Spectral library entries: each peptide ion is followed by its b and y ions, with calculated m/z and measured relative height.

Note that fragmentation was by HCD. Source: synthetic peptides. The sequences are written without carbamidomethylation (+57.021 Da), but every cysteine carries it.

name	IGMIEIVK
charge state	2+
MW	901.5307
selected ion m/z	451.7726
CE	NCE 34
(147.113, 49%) <y(1)>
(171.113, 24%) <b(2)>
(246.181, 23%) <y(2)>
(302.153, 21%) <b(3)>
(359.265, 20%) <y(3)>
(488.308, 27%) <y(4)>
(544.280, 19%) <b(5)>
(601.392, 23%) <y(5)>
(732.432, 19%) <y(6)>
(789.454, 100%) <y(7)>

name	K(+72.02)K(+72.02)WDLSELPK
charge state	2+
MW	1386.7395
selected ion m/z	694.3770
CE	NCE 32
(147.113, 33%) <y(1)>
(244.166, 95%) <y(2)>
(357.250, 18%) <y(3)>
(401.239, 47%) <b(2)>
(408.219, 4%) <b(5)^2>
(451.735, 4%) <b(6)^2>
(486.292, 5%) <y(4)>
(494.261, 42%) <y(8)^2>
(572.798, 9%) <b(8)^2>
(573.324, 17%) <y(5)>
(587.319, 15%) <b(3)>
(594.319, 3%) <y(9)^2>
(686.408, 9%) <y(6)>
(702.346, 11%) <b(4)>
(801.435, 26%) <y(7)>
(815.430, 4%) <b(5)>
(902.462, 4%) <b(6)>
(987.515, 100%) <y(8)>
(1031.504, 10%) <b(7)>
(1144.589, 4%) <b(8)>
(1187.631, 8%) <y(9)>
(1241.641, 7%) <b(9)>

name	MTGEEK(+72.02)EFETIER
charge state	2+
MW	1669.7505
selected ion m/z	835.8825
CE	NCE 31
(175.119, 67%) <y(1)>
(233.095, 50%) <b(2)>
(290.117, 6%) <b(3)>
(304.162, 38%) <y(2)>
(417.246, 30%) <y(3)>
(419.159, 16%) <b(4)>
(518.293, 52%) <y(4)>
(548.202, 7%) <b(5)>
(562.285, 9%) <y(8)^2>
(626.806, 6%) <y(9)^2>
(647.336, 49%) <y(5)>
(691.328, 5%) <y(10)^2>
(748.318, 10%) <b(6)>
(770.362, 5%) <y(12)^2>
(794.404, 98%) <y(6)>
(923.447, 100%) <y(7)>
(1024.429, 1%) <b(8)>
(1123.563, 63%) <y(8)>
(1153.472, 3%) <b(9)>
(1252.606, 37%) <y(9)>
(1381.648, 8%) <y(10)>
(1438.670, 44%) <y(11)>
(1539.717, 3%) <y(12)>

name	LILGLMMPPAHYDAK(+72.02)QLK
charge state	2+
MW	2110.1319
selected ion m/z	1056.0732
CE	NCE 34
(147.113, 9%) <y(1)>
(227.175, 32%) <b(2)>
(260.197, 12%) <y(2)>
(388.255, 5%) <y(3)>
(397.281, 41%) <b(4)>
(510.365, 15%) <b(5)>
(621.828, 5%) <y(10)^2>
(641.405, 9%) <b(6)>
(659.409, 7%) <y(5)>
(670.354, 37%) <y(11)^2>
(774.436, 8%) <y(6)>
(937.499, 13%) <y(7)>
(1074.558, 12%) <y(8)>
(1145.595, 5%) <y(9)>
(1242.648, 27%) <y(10)>
(1339.700, 100%) <y(11)>
(1470.741, 16%) <y(12)>
(1601.781, 7%) <y(13)>

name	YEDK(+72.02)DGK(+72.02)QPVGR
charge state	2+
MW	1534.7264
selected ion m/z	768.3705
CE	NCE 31
(175.119, 18%) <y(1)>
(232.140, 45%) <y(2)>
(293.113, 19%) <b(2)>
(331.209, 4%) <y(3)>
(408.140, 10%) <b(3)>
(428.262, 100%) <y(4)>
(556.320, 28%) <y(5)>
(564.804, 1%) <y(9)^2>
(608.256, 4%) <b(4)>
(622.318, 1%) <y(10)^2>
(652.804, 1%) <b(10)^2>
(681.315, 1%) <b(11)^2>
(723.283, 9%) <b(5)>
(756.436, 8%) <y(6)>
(780.305, 2%) <b(6)>
(813.458, 39%) <y(7)>
(928.485, 44%) <y(8)>
(980.421, 2%) <b(7)>
(1108.479, 1%) <b(8)>
(1128.601, 10%) <y(9)>
(1205.532, 1%) <b(9)>
(1243.628, 23%) <y(10)>
(1304.600, 1%) <b(10)>
(1372.670, 3%) <y(11)>

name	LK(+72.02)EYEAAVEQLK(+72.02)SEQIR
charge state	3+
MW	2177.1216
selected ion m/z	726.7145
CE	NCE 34
(175.119, 39%) <y(1)>
(288.203, 12%) <y(2)>
(314.207, 20%) <b(2)>
(416.262, 20%) <y(3)>
(416.730, 3%) <y(6)^2>
(439.219, 3%) <b(7)^2>
(443.250, 18%) <b(3)>
(488.753, 4%) <b(8)^2>
(545.304, 15%) <y(4)>
(606.313, 3%) <b(4)>
(632.336, 100%) <y(5)>
(735.356, 10%) <b(5)>
(806.393, 21%) <b(6)>
(832.452, 86%) <y(6)>
(877.430, 38%) <b(7)>
(945.536, 48%) <y(7)>
(976.499, 14%) <b(8)>
(1073.595, 28%) <y(8)>
(1105.541, 4%) <b(9)>
(1202.638, 27%) <y(9)>
(1233.600, 3%) <b(10)>
(1301.706, 5%) <y(10)>

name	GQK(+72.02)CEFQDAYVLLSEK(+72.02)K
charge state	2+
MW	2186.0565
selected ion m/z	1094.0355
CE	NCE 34
(147.113, 7%) <y(1)>
(186.087, 26%) <b(2)>
(347.229, 100%) <y(2)>
(386.203, 86%) <b(3)>
(476.271, 20%) <y(3)>
(563.304, 94%) <y(4)>
(676.388, 64%) <y(5)>
(789.472, 64%) <y(6)>
(822.345, 4%) <b(6)>
(888.540, 32%) <y(7)>
(1051.603, 19%) <y(8)>
(1122.641, 16%) <y(9)>
(1237.667, 27%) <y(10)>
(1365.726, 15%) <y(11)>
(1512.794, 14%) <y(12)>
(1641.837, 8%) <y(13)>

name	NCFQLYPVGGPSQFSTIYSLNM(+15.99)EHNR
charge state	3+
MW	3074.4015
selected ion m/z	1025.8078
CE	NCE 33
(175.119, 41%) <y(1)>
(289.162, 21%) <y(2)>
(426.221, 28%) <y(3)>
(555.263, 19%) <y(4)>
(702.299, 12%) <y(5)>
(816.342, 29%) <y(6)>
(929.426, 17%) <y(7)>
(970.452, 25%) <y(16)^2>
(1016.458, 41%) <y(8)>
(1027.473, 31%) <y(18)^2>
(1077.008, 18%) <y(19)^2>
(1125.534, 100%) <y(20)^2>
(1179.521, 77%) <y(9)>
(1207.066, 38%) <y(21)^2>
(1292.605, 22%) <y(10)>
(1393.653, 19%) <y(11)>
(1480.685, 47%) <y(12)>
(1627.753, 19%) <y(13)>

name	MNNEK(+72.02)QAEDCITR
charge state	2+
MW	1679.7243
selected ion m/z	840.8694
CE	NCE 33
(175.119, 100%) <y(1)>
(246.091, 90%) <b(2)>
(276.167, 68%) <y(2)>
(360.134, 53%) <b(3)>
(389.251, 19%) <y(3)>
(489.176, 37%) <b(4)>
(689.292, 17%) <b(5)>